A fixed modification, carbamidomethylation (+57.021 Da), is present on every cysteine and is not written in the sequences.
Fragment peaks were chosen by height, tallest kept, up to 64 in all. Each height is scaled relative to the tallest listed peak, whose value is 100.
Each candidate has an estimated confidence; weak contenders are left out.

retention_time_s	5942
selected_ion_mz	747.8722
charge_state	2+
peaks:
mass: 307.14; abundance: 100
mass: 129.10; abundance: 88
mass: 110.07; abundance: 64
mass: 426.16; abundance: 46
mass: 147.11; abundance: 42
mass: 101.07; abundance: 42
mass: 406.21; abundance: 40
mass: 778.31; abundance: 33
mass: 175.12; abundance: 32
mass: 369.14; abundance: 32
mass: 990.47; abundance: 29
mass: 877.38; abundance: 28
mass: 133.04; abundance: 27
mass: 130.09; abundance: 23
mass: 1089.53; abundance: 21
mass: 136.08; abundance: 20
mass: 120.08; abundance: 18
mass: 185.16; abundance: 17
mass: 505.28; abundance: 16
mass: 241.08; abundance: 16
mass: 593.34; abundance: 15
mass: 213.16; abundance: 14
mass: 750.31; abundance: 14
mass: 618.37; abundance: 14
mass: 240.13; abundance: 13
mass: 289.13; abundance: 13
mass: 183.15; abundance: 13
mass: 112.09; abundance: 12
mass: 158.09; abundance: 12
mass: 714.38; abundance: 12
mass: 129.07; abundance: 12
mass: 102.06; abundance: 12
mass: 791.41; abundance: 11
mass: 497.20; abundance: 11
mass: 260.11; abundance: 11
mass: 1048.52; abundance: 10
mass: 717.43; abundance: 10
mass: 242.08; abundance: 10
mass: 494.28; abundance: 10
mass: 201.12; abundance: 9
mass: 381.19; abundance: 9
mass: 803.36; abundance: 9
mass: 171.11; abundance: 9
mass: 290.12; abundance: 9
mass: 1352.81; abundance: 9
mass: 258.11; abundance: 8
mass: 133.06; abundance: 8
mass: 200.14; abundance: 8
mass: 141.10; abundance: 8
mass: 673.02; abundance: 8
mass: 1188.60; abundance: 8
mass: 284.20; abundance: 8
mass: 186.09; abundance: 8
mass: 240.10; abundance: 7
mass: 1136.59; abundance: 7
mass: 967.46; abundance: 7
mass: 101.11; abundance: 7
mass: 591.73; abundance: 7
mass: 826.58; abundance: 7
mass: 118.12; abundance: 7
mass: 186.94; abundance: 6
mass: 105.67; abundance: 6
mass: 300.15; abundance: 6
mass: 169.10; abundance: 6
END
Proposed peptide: [-17.0265]-QEQGASGHVLVVCK
Probability: 99%
Molecular formula: C63H103N19O21S
Precursor error: +0.1 ppm
Backbone bonds with an ion: 10 of 13
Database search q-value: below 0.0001
Source protein: UDP-3-O-acylglucosamine N-acyltransferase (lpxD, Q7WJ84)
Position in protein: 85-98
Protein's organism: Bordetella bronchiseptica
Observed mass: 1493.730 Da
What each peak is:
147.11  y(1)+
307.14  y(2)+
406.21  y(3)+
505.28  y(4)+
618.37  y(5)+
717.43  y(6)+
241.08  b(2)+
369.14  b(3)+
426.16  b(4)+
497.20  b(5)+
778.31  b(8)+
877.38  b(9)+
990.47  b(10)+
1089.53  b(11)+
1188.60  b(12)+
129.10  y(1)-H2O+
130.09  y(1)-NH3+
289.13  y(2)-H2O+
290.12  y(2)-NH3+
750.31  a(8)+
129.07  internal-GA
158.09  internal-QG-CO
185.16  internal-VL-CO
186.09  internal-QG
213.16  internal-VL
240.10  internal-EQ-H2O
258.11  internal-EQ
260.11  internal-VC
381.19  internal-SGHV
101.07  immonium Q
101.11  immonium K
102.06  immonium E
110.07  immonium H
133.04  immonium C(cam)

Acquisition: Sample source (organism): Bordetella bronchiseptica. Recorded for this sample: material: cells; medium: Stainer-Scholte medium. Digest: trypsin. The instrument was Q Exactive.